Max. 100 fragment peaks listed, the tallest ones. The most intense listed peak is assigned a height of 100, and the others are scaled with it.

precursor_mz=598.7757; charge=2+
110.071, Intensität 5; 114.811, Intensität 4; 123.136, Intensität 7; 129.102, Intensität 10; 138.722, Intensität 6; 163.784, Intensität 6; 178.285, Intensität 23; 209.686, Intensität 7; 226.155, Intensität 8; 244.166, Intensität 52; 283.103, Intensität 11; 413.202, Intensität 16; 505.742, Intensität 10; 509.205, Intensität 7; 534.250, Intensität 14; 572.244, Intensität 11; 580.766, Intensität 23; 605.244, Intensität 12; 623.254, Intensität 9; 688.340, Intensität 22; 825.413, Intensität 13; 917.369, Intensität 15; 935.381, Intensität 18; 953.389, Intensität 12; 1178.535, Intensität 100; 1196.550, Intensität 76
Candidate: EGGGAHNWGSPK (confidence 99%)
Modified residues: none
Matched intensity: 44%
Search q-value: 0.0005
Observed mass: 1195.537 Da
Residues the ladder does not order: G3-A5, W8-S10, P11-K12
Annotated peaks:
m/z 110.071: immonium H
m/z 129.102: y_1-H2O
m/z 226.155: y_2-H2O
m/z 244.166: y_2
m/z 283.103: b_4-H2O
m/z 413.202: y_7^2
m/z 505.742: y_10^2
m/z 509.205: b_6
m/z 534.250: y_11^2
m/z 605.244: b_7-H2O
m/z 623.254: b_7
m/z 688.340: y_6
m/z 825.413: y_7
m/z 935.381: b_10-H2O
m/z 953.389: b_10

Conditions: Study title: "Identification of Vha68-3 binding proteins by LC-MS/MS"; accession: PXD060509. The sample was taken from Drosophila melanogaster. Recorded for this sample: strain: S2 cell line; material: cells; extract: anti-HA immunoprecipitate, in-gel digest. The proteins had been digested by trypsin. Instrument used: Orbitrap Fusion Lumos. Peaks come from MaxQuant's processed lists, in which most multiply charged fragments are given as 1+.